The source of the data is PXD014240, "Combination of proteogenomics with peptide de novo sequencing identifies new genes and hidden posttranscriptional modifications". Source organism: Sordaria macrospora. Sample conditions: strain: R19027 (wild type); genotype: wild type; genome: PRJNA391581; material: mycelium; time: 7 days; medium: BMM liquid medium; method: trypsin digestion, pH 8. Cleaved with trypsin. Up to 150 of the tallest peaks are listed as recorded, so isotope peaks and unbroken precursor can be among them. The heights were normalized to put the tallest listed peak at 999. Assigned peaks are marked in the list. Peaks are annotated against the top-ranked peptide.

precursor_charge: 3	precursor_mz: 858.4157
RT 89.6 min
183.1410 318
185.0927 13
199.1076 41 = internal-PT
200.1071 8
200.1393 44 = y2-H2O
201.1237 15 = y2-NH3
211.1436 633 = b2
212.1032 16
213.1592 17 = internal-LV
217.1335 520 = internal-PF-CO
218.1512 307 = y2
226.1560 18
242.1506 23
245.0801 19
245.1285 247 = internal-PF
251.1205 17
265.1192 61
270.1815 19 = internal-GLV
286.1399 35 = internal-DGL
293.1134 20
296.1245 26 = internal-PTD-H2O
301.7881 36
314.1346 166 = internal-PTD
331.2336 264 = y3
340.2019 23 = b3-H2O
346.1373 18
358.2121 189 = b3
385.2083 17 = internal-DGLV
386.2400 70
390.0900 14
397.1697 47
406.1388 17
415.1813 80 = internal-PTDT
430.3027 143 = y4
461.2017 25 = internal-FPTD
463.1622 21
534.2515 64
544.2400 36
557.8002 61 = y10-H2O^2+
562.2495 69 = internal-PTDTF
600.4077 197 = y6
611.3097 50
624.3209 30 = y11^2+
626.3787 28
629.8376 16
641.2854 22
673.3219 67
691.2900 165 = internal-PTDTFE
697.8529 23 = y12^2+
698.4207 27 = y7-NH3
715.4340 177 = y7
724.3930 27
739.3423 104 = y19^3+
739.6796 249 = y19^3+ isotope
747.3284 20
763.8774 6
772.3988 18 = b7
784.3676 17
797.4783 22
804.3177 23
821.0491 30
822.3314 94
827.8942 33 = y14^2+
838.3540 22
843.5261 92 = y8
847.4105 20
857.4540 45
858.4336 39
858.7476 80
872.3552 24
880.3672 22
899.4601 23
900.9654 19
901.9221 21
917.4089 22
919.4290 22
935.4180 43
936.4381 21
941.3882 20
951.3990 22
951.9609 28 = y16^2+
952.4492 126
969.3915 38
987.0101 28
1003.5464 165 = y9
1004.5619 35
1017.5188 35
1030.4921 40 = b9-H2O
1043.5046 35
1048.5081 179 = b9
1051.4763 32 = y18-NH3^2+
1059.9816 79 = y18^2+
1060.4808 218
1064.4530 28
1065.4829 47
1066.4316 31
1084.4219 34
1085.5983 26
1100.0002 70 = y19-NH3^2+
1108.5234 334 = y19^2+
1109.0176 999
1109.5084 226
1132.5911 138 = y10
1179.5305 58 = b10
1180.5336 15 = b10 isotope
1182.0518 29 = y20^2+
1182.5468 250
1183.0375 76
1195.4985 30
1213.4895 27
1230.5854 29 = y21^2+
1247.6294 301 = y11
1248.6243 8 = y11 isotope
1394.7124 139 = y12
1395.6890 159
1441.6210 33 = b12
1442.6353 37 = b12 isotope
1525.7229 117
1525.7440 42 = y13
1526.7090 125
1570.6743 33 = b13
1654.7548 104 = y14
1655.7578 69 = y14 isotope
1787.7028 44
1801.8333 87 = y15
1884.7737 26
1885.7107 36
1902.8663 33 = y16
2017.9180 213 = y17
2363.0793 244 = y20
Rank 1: LPFPTDTFEMFDEC[Carbamidomethyl]KDGLVLAK (prob. 0.99)
PTMs: carbamidomethylation on C14; Molecular formula: C117H177N25O36S2; Error: +0.9 ppm; Share of listed intensity explained: 59%; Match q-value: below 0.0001; Source protein: Fimbrin (SMACR_06170, A0A8S8ZRL9); Species: Sordaria macrospora